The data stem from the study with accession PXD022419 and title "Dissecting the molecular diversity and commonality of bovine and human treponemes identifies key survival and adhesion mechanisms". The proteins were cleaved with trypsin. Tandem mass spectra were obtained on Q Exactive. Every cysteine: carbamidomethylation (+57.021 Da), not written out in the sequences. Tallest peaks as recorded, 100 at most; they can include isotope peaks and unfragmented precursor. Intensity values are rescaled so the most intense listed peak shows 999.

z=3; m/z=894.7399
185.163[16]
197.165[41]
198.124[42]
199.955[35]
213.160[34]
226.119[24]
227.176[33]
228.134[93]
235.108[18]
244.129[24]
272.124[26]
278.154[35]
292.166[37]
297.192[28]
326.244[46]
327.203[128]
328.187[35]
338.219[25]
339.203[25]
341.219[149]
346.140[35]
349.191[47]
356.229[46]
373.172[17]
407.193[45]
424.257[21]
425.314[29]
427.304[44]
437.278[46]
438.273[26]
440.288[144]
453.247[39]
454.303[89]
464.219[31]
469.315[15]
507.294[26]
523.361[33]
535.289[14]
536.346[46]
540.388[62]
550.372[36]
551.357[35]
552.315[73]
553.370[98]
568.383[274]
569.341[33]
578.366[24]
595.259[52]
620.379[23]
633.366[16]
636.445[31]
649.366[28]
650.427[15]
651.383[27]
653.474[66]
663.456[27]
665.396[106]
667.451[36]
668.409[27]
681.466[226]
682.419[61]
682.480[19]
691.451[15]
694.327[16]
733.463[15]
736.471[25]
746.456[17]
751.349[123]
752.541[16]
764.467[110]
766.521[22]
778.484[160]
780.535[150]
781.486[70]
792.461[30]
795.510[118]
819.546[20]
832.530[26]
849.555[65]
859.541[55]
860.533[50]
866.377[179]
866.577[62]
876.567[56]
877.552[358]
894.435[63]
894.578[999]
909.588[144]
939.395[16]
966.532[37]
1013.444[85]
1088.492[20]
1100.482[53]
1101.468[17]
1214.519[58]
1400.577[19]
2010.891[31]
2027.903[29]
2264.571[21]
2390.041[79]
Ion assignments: y2 +MK 278.154, y3 +A 349.191, y4 +D 464.219, y5 +M 595.259, y6 +V 694.327, y7 +G 751.349, y8 +N(deam) 866.377, y9 +F 1013.444, y10 +S 1100.482, y11 +N 1214.519, y13 +DA 1400.577, y19 2027.903, b2 +YK 292.166, b3 +D 407.193, y19-NH3 2010.891
Best candidate: YKDTFVDGIDKDANSFN(deam)GVMDAMK
Estimated confidence: very strong
Error: -0.4 ppm
Intensity explained: 13%
Bonds covered: 14 of 23
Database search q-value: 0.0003
Measured neutral mass: 2681.198 Da
Residues the ladder does not order: Y1-K2, T4-F5, V6-K11, D12-A13, M23-K24